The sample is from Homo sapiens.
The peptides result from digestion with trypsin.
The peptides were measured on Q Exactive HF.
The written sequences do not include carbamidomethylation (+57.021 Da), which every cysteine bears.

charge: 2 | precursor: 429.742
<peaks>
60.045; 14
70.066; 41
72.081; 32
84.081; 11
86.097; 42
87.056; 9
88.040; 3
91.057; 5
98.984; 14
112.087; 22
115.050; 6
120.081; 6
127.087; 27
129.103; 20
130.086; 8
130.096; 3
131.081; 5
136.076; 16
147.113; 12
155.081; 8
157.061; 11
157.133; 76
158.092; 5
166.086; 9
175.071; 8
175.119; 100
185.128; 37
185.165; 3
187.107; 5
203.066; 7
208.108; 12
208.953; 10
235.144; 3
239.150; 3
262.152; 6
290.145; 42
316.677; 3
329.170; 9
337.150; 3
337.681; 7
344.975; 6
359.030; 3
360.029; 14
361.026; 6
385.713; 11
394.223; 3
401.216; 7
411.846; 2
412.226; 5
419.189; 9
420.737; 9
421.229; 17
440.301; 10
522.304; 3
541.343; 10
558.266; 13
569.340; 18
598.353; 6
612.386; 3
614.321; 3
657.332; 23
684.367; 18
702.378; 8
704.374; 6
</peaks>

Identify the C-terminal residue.
Arginine, i.e. R.

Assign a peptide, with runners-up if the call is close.
ALVREDR
Match probability: 95%

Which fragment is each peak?
y1 (175.12), y2 (290.15), y3 (419.19), y5²⁺ (337.68), y6²⁺ (394.22), b2 (185.13), b4 (440.30), b5 (569.34), b6 (684.37), y1-NH3 (158.09), y4-NH3 (558.27), y5-NH3 (657.33), y5-NH3²⁺ (329.17), y6-NH3²⁺ (385.71), a2 (157.13), a5 (541.34), precursor-H2O²⁺ (420.74), precursor-NH3²⁺ (421.23), imm V (72.08), imm L/I (86.10), imm D (88.04), imm R-NH3 (112.09)

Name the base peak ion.
m/z 175.119: y1, the last residue (R), charge 1+.

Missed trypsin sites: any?
Uncut after R4; total 1.

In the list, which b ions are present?
b2, b4, b5 and b6.